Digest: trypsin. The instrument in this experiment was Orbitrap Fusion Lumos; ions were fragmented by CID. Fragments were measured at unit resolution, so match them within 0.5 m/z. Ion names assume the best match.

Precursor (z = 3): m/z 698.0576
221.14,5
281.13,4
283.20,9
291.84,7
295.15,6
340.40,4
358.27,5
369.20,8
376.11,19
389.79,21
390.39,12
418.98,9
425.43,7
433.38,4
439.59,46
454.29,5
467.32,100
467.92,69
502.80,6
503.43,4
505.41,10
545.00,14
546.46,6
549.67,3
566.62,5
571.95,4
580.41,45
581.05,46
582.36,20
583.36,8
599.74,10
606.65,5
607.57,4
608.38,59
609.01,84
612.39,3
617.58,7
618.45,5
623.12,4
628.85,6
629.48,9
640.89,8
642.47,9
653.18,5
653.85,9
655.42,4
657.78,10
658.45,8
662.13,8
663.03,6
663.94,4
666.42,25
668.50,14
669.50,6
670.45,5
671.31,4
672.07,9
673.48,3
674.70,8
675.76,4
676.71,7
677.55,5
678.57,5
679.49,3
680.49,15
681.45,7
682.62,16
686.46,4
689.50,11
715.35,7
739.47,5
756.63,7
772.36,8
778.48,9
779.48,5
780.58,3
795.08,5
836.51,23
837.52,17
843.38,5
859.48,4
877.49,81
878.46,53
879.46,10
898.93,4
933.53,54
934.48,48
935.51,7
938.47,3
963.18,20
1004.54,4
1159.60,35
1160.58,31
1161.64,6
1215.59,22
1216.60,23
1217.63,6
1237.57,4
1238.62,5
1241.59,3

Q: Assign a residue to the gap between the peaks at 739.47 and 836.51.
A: Here the gap is 97.04, a match for proline (P) with its residue mass of 97.05.

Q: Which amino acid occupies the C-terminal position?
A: Lysine [K].

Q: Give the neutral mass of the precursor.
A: 2091.151 Da, where the mass equals 3 times (m/z − 1.00728).

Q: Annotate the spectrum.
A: {"358.27": "y1-H2O", "389.79": "b5^2", "418.98": "y5^2", "439.59": "b6^2", "454.29": "b2", "467.32": "y6^2", "502.80": "y7^2", "505.41": "y2", "545.00": "b8^2", "580.41": "b9^2", "582.36": "b3", "583.36": "b3 M+1", "608.38": "y9^2", "628.85": "b10^2", "657.78": "y10^2", "668.50": "y3 or b11-H2O^2", "739.47": "y4", "778.48": "b5", "779.48": "b5 M+1", "836.51": "y5", "877.49": "b6", "878.46": "b6 M+1", "933.53": "y6", "1004.54": "y7", "1159.60": "b9", "1160.58": "b9 M+1", "1215.59": "y9"}

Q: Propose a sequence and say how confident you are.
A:
1) (tmt)-SHQPVVPNAPPAYEK(tmt), 99%

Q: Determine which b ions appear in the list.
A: b2, b3, b5, b6, b8, b9 and b10.

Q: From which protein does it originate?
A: Melan-A (Mlana, Q2TA50), residues 90 to 104.

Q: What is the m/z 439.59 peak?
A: For m/z 439.59, the assignment is b6^2: the first 6 residues (SHQPVV), charge 2+.

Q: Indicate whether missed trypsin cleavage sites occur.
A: None present.